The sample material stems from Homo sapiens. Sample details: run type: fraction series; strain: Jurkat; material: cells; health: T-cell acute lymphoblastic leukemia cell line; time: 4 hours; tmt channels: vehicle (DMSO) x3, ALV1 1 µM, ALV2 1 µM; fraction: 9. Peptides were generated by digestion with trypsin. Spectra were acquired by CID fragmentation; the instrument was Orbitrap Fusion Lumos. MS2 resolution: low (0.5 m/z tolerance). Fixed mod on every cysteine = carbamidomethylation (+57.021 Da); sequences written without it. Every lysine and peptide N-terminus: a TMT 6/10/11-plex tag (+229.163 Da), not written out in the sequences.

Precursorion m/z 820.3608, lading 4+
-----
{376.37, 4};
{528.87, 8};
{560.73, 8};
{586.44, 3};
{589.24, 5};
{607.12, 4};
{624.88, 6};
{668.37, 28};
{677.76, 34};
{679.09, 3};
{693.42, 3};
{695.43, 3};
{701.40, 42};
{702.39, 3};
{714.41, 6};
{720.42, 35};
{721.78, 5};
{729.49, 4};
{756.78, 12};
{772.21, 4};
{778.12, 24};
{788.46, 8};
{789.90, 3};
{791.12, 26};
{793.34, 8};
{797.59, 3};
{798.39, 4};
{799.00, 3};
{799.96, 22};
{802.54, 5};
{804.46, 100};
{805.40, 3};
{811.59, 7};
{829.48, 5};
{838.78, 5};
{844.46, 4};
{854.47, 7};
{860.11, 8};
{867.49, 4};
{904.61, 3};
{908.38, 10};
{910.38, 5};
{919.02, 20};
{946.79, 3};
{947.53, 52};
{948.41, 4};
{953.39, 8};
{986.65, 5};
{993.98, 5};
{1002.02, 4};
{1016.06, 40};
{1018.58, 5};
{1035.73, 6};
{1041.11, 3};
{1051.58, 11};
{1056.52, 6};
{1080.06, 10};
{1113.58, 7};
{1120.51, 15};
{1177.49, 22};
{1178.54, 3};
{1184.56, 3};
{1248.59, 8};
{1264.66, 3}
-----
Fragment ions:
y6: 793.34
y7: 908.38
y9: 1120.51
y9++: 560.73
y10: 1177.49
y10++: 589.24
y11: 1248.59
y13++: 721.78
b4: 586.44
b5: 701.40
b8: 1018.58
b12++: 789.90
b14++: 919.02
b16++: 1016.06
b16+++: 677.76
b17++: 1051.58
b18++: 1080.06
b18+++: 720.42
b20+++: 791.12
b24+++: 953.39
a6: 804.46
y20+++ or y14-NH3++: 778.12
b15++ or b7: 947.53
b5 isotope: 702.39
y10 isotope: 1178.54
Hits:
* EGGIDMDAFQEREEGHAGPDDNEEVM(ox)R [very strong, 99%]
Modifications: oxidation on M26
Molecular formula: C130[13C]4H205N38[15N]O53S2
Monoisotopic mass: 3277.4091 Da
Mass error: +1.5 ppm
Intensity explained: 69%
Species: Homo sapiens
Order not fixed by the main ion series: E1-I4, M6-A8, F9-R12, G15-H16, P19-D20, N22-E24, V25-R27